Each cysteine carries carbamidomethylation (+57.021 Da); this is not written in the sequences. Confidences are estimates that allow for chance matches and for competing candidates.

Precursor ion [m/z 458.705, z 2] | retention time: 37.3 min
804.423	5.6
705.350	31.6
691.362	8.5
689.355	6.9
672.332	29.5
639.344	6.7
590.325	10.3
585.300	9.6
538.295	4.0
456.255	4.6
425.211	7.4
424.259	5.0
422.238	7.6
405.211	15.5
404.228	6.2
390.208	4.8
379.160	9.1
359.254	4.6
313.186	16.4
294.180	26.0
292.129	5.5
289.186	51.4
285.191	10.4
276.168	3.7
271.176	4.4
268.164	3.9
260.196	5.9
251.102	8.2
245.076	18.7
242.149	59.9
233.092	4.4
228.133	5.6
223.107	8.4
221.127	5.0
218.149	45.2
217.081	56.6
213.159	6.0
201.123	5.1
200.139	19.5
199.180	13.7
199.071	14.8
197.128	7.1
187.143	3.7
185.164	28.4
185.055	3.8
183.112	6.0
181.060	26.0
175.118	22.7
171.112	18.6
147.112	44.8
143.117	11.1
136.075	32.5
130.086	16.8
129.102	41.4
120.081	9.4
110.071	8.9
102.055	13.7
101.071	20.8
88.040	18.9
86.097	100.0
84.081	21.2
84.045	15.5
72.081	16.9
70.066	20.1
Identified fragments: imm. E-H2O (84.045); imm. K-NH3 (84.081); a1 (88.040); imm. Q (101.071); imm. E (102.055); imm. F (120.081); y1-H2O (129.102); y1-NH3 (130.086); imm. Y (136.075); y1 (147.112); a2 (217.081); b2 (245.076); y2-H2O (276.168); y2 (294.180); int SYQ (379.160); y3-H2O (404.228); y3-NH3 (405.211); y3 (422.238); y4 (585.300); y5 (672.332)
Best candidate: DESYQFK
Confidence: high
Mods: none
Monoisotopic mass: 915.3974 Da
Bond coverage: 5 of 6
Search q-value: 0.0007
Stretches of unproven order: D1-E2

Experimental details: Sample species: Mus musculus. Whole brain lysed in RIPA, reduced, alkylated, chloroform/methanol precipitated, LysC/trypsin digested, C18 desalted; nanoLC (nanoACQUITY C18, 180 min gradient) on Q Exactive Plus, data-dependent top-20 HCD, label-free quantification. Experimental condition: material: whole brain; genotype: wild type (Grb2 fl/fl control). Digestion was done with trypsin. Acquisition details: instrument Q Exactive Plus, fragmentation HCD.